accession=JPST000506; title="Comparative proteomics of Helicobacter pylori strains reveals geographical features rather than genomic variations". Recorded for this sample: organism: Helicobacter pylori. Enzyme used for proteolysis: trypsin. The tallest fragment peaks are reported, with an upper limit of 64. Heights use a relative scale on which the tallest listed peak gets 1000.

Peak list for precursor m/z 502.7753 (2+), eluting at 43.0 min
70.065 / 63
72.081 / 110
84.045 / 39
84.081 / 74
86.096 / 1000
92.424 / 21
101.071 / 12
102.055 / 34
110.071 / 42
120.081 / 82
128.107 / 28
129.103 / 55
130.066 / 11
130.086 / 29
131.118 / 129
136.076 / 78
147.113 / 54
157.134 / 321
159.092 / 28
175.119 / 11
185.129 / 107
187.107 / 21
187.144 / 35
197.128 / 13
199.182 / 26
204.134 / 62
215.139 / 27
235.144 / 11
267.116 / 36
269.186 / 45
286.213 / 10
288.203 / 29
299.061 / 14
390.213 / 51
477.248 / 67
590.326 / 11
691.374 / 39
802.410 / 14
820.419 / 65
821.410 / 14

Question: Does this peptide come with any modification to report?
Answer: The answer is no.

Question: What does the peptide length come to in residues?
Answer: 9 residues long.

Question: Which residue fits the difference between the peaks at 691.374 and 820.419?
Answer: A difference of 129.045 is observed; it matches glutamate (E), residue mass 129.043.

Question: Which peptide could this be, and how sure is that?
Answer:
1. ALETLSWGK 99%

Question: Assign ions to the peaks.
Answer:
84.045: Imm-E-H2O
84.081: Imm-K-NH3
86.096: Imm-L/I
102.055: Imm-E
129.103: y1-H2O
130.086: y1-NH3
147.113: y1
157.134: a2
159.092: Imm-W
185.129: b2
187.107: y2-NH3
187.144: int. TL-CO
197.128: int. TL-H2O
204.134: y2
215.139: int. TL
390.213: y3
477.248: y4
590.326: y5
691.374: y6
802.410: y7-H2O
820.419: y7

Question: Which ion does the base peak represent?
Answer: m/z 86.096, ion Imm-L/I, the immonium ion of leucine or isoleucine.

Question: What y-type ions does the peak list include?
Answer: y1, y2, y3, y4, y5, y6 and y7.

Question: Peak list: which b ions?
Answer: b2.

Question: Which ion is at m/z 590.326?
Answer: m/z: 590.326 | Ion: y5 | Description: the last 5 residues (LSWGK), charge 1+